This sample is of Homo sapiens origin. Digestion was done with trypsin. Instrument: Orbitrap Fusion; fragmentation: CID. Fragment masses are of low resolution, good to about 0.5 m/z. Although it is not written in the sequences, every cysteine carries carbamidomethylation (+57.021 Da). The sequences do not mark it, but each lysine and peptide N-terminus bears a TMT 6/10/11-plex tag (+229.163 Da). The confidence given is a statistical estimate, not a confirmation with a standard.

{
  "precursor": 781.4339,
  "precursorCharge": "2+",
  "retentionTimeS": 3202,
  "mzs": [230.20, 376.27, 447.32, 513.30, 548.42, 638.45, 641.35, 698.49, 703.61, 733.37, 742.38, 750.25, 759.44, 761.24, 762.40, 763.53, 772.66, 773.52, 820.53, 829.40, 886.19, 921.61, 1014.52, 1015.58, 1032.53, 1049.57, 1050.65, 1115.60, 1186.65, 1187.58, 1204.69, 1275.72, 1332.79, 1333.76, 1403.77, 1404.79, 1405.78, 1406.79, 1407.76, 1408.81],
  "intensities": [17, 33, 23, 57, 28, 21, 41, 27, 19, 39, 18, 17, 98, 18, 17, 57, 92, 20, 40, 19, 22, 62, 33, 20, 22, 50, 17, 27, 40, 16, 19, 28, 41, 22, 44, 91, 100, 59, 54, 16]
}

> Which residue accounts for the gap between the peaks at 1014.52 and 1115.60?
Subtraction gives 101.08, which matches the residue mass of threonine (T) (101.05).

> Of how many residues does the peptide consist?
Its length is 11 residues.

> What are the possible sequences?
GPEQTSGQTAK
Est. probability: 0.99

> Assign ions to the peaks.
376.27  y1
447.32  y2
548.42  y3
733.37  y5
820.53  y6
921.61  y7
1049.57  y8
1275.72  y10
638.45  y10++
513.30  b3
641.35  b4
742.38  b5
829.40  b6
1014.52  b8
1115.60  b9
1186.65  b10
1032.53  y8-NH3
772.66  parent-H2O++
1015.58  b8 isotope
1050.65  y8 isotope
1187.58  b10 isotope

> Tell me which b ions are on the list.
b3, b4, b5, b6, b8, b9 and b10.

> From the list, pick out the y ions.
y1, y2, y3, y5, y6, y7, y8 and y10.

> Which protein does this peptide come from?
Biorientation of chromosomes in cell division protein 1-like 1 (BOD1L1, Q8NFC6), residues 2507 to 2517.

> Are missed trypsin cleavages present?
There are none.